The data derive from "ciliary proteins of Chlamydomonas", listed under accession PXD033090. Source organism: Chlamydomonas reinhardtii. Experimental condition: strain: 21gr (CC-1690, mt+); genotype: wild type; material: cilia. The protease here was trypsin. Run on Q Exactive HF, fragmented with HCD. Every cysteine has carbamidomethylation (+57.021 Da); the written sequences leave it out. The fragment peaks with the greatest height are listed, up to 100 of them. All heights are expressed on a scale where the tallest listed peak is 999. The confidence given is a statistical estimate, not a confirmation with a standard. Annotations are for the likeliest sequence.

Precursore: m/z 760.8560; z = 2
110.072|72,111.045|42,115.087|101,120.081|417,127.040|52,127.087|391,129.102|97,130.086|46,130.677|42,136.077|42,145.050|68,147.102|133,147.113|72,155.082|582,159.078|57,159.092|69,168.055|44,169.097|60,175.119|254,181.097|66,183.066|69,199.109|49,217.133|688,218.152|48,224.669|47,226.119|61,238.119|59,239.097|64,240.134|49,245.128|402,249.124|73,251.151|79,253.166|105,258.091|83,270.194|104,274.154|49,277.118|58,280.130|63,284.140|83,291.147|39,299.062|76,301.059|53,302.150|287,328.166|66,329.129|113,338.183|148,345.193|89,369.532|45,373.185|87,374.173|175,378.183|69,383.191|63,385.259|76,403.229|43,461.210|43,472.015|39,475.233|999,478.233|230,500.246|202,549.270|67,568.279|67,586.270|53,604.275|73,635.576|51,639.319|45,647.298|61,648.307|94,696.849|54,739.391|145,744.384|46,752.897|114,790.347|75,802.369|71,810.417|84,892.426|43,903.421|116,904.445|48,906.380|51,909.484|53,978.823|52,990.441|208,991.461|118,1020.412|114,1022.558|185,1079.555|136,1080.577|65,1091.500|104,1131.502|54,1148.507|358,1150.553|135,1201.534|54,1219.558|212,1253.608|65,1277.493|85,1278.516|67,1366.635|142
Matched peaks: imm(F) (120.081); a2 (127.087); imm(Y) (136.077); b2 (155.082); y1 (175.119); a3 (274.154); b3-18 (284.140); b3 (302.150); y2 (338.183); a4 (345.193); b4 (373.185); y4 (568.279); y5 (639.319); y6 (802.369); y7 (903.421); y8 (990.441); y9 (1091.500); y10-17 (1131.502); y10 (1148.507); y11-18 (1201.534); y11 (1219.558); y12 (1366.635)
Top candidate: GPFAGTSTYATEYR
ID confidence: near certain, 99%
Alternatives: none
PTMs: none; Elemental formula: C68H97N17O23; Theoretical neutral mass: 1519.6943 Da; Precursor mass error: +2.1 ppm; From protein: Uncharacterized protein (CHLRE_06g278194v5, A8J907); Location: 277-290; Organism: Chlamydomonas reinhardtii